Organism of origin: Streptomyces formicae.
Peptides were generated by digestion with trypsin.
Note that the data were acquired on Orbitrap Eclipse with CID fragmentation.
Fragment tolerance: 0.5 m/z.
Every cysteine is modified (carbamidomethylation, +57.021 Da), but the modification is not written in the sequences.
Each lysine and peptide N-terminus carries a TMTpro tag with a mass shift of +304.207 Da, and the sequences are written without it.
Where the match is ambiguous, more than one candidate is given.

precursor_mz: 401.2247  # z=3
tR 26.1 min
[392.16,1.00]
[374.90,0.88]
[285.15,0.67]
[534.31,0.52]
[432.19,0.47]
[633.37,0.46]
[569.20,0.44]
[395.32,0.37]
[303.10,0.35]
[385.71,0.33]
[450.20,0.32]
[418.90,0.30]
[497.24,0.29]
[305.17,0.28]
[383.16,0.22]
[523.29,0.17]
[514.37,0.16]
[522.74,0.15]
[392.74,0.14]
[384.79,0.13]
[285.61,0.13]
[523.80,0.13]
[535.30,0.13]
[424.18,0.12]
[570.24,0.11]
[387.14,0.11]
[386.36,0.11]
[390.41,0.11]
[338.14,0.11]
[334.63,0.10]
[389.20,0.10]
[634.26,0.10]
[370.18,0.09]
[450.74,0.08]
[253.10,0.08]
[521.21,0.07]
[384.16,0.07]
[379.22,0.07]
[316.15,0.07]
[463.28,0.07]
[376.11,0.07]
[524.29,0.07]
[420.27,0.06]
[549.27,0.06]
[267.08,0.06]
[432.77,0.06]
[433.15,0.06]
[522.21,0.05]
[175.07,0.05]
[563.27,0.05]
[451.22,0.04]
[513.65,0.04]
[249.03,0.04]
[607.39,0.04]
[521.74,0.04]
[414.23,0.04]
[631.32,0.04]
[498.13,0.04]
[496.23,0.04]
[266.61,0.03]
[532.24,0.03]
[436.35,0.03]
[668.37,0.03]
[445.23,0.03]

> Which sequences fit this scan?
ASAVHEQR
Confidence in the match: confident, 99%

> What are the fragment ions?
* 175.07 = y1
* 303.10 = y2
* 432.19 = y3
* 569.20 = y4
* 285.61 = y4^2
* 668.37 = y5
* 334.63 = y5^2
* 370.18 = y6^2
* 463.28 = b2
* 534.31 = b3
* 633.37 = b4
* 385.71 = b5^2
* 450.20 = b6^2
* 514.37 = b7^2
* 445.23 = b2-18
* 395.32 = prec-18^3
* 535.30 = b3 iso1
* 570.24 = y4 iso1
* 634.26 = b4 iso1

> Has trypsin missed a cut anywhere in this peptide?
There are none.

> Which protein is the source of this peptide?
ABC transporter ATP-binding protein (KY5_0004, A0A291Q0G3), residues 296 to 303.